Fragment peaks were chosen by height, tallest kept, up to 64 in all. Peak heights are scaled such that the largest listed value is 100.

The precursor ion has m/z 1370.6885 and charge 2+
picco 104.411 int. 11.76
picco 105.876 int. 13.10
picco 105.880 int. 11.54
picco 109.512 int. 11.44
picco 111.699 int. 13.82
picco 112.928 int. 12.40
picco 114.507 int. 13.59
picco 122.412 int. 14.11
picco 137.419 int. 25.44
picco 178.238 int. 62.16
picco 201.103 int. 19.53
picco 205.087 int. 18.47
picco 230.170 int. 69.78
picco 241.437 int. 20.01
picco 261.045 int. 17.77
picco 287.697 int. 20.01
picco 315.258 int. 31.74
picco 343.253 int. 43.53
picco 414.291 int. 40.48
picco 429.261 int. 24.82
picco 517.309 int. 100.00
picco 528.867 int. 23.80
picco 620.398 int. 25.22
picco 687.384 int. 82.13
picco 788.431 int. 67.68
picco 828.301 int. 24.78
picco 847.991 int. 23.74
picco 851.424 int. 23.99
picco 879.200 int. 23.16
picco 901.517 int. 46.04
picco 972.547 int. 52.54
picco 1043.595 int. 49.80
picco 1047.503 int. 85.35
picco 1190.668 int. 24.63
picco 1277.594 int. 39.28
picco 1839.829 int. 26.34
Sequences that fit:
1. [TMT6plex]-LASGETIAAFC[Carbamidomethyl]LTEPSSGSDAASIR [fairly confident]
Modified residues: a TMT 6/10/11-plex tag on the N-terminus and carbamidomethylation on C11
Chemical formula: C113[13C]4H191N30[15N]O42S
Mass error: +1.3 ppm
Matched intensity: 63%
Backbone bonds with an ion: 11 of 24
From protein: Very long-chain specific acyl-CoA dehydrogenase, mitochondrial (ACADVL, A0ABI7XNW4)
Position in protein: 205-229
Species: Felis catus
Neutral mass: 2739.362 Da
Order not shown by the fragments: S3-E5, C11-L12, T13-E14, P15-D20, A21-R25
Peaks accounted for:
m/z 517.309: y5
m/z 1047.503: y11
m/z 1277.594: y13
m/z 1839.829: y18
m/z 343.253: b1
m/z 414.291: b2
m/z 687.384: b5
m/z 788.431: b6
m/z 901.517: b7
m/z 972.547: b8
m/z 1043.595: b9
m/z 1190.668: b10
m/z 315.258: a1
m/z 230.170: whole tag

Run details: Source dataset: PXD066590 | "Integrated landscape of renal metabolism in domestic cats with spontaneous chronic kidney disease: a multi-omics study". The origin of the sample is Felis catus. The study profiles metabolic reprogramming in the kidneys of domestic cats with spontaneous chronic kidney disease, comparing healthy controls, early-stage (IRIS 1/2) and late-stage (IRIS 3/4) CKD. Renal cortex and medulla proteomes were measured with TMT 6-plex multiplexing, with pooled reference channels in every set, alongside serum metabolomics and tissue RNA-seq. Sample conditions: material: kidney cortex. Digestion was done with trypsin. Mass spectrometer: Orbitrap Fusion Lumos.